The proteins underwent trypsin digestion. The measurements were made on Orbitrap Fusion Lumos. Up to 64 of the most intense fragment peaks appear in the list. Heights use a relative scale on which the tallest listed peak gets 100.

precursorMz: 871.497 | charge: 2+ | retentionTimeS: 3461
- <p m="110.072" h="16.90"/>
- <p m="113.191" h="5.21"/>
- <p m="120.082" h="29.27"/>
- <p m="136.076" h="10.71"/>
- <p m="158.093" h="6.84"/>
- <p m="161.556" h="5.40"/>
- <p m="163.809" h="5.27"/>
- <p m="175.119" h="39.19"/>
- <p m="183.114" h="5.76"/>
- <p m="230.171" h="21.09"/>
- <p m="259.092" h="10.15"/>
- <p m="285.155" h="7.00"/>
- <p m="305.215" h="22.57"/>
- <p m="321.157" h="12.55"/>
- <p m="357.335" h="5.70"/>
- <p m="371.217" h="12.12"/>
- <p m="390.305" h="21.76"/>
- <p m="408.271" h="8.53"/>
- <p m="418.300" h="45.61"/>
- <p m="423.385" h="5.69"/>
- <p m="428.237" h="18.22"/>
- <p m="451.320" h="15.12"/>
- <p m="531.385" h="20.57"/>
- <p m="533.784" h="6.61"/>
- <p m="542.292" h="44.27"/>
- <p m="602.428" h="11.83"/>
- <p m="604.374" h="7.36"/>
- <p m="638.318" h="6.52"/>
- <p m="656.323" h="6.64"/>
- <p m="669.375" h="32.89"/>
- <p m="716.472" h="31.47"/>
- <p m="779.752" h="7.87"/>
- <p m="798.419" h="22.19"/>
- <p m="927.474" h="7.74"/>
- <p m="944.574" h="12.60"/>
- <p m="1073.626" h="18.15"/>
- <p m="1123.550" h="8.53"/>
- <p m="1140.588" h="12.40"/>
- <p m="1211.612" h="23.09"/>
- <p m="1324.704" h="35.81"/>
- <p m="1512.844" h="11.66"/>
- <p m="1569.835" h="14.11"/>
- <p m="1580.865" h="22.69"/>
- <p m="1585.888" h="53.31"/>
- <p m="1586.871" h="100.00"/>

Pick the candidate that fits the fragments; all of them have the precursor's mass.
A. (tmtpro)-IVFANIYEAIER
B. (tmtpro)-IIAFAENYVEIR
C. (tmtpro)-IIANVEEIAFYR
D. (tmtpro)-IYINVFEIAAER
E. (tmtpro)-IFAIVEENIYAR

Candidate C: (tmtpro)-IIANVEEIAFYR. How many b and y ions match? 3 for A, 7 for B, 13 for C, 3 for D and 3 for E.

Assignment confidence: 0.99
Peak identities: 120.08 [immonium F] | 136.08 [immonium Y] | 158.09 [y1-NH3] | 175.12 [y1] | 259.09 [EE internal] | 285.16 [ANV internal] | 305.22 [whole tag] | 321.16 [y2-NH3] | 390.31 [a1] | 418.30 [b1] | 531.39 [b2] | 602.43 [b3] | 669.38 [y5] | 716.47 [b4] | 798.42 [y6] | 927.47 [y7] | 944.57 [b6] | 1073.63 [b7] | 1123.55 [y9-NH3] | 1140.59 [y9] | 1211.61 [y10] | 1324.70 [y11]